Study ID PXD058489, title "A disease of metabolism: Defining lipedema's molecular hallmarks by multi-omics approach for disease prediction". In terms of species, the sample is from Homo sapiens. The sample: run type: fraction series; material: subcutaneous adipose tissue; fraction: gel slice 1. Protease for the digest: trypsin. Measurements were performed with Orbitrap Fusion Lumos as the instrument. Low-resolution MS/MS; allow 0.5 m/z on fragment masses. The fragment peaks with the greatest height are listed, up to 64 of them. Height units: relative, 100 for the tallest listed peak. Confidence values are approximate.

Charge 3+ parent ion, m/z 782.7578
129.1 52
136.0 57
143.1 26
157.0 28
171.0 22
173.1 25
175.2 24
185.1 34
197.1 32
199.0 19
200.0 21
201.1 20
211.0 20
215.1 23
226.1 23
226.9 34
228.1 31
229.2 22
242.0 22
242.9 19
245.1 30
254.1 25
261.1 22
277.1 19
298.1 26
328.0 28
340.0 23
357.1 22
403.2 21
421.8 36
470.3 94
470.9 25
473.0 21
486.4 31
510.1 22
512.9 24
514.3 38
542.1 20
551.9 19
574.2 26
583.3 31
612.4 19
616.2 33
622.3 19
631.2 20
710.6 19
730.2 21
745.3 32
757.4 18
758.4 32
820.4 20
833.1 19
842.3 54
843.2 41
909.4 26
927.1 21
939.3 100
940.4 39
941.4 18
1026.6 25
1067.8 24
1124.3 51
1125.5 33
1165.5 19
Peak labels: 175.2: y1 +R, 616.2: y5, 745.3: y6 +E, 842.3: y7 +P, 421.8: y7(2+), 939.3: y8 +P, 1124.3: y11 +GGA, 757.4: y14(2+) +IYI, 833.1: b7, 157.0: y1-H2O, 242.0: b2-H2O, 631.2: b11-H2O(2+), 470.3: b4 or y8(2+), 136.0: immonium Y, 940.4: y8 isotope, 1125.5: y11 isotope
Putative IDs:
- MKIPFTDIYIGGAPPEILQSR - 0.90
Elemental formula: C108H172N26O30S | Calculated monoisotopic mass: 2345.2453 Da | Intensity explained: 36% | Backbone bonds with an ion: 7 of 20 | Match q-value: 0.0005 | From protein: Laminin subunit alpha-4 (LAMA4, Q16363) | Location: 1166-1186 | Measured neutral mass: 2345.252 Da | Stretches of unproven order: M1-D7, I8-I10, G11-A13, I17-S20